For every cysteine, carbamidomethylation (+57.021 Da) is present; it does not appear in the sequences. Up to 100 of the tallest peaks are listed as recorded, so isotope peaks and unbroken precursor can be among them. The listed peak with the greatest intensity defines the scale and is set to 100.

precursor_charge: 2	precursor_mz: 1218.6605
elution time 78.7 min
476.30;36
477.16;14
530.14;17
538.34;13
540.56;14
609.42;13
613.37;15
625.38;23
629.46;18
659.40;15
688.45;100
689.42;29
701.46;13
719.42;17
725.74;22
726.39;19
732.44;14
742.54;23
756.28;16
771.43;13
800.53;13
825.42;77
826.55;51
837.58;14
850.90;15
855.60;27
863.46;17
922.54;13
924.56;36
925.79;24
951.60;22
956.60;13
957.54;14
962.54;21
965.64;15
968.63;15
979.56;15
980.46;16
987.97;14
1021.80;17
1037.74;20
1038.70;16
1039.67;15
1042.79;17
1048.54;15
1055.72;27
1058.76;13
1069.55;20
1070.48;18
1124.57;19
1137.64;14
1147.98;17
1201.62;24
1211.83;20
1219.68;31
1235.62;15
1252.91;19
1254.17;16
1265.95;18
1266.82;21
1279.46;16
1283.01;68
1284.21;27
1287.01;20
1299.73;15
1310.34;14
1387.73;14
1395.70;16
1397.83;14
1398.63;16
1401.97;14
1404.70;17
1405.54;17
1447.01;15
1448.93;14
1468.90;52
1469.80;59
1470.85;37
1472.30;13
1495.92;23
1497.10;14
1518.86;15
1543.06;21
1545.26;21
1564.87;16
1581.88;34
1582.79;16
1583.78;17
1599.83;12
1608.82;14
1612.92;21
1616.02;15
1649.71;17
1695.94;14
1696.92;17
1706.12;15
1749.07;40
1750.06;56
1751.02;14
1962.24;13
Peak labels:
y4 476.30
y6 +PD 688.45
y7 +H 825.42
y8 +V 924.56
y9 +L 1037.74
y10 +S 1124.57
y11 +S 1211.83
y13 +WA 1468.90
y14 +I 1581.88
b6 629.46
b7 +I 742.54
b8 +I 855.60
b9 +I 968.63
b16 1749.07
y14-NH3 1564.87
b8-H2O 837.58
y4 isotope 477.16
y6 isotope 689.42
y7 isotope 826.55
y9 isotope 1038.70
y13 isotope 1469.80
y14 isotope 1582.79
First choice: VIETADIIIWASSLVHPDMVAR
Posterior probability: 0.90
Precursor mass error: +7.5 ppm | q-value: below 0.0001 | Protein match: Tetrapyrrole methylase, putative precorrin-3 methylase, CbiF (H641_08797, U1GEG9) | Protein's organism: Cutibacterium granulosum | Observed mass: 2435.306 Da | Residues the ladder does not order: V1-D6, W10-A11, P17-D18, M19-R22

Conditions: Source organism: Cutibacterium granulosum DSM 20700. Digestion enzyme: trypsin. Run on Orbitrap Fusion Lumos, fragmented with CID. Fragments were measured at unit resolution, so match them within 0.5 m/z.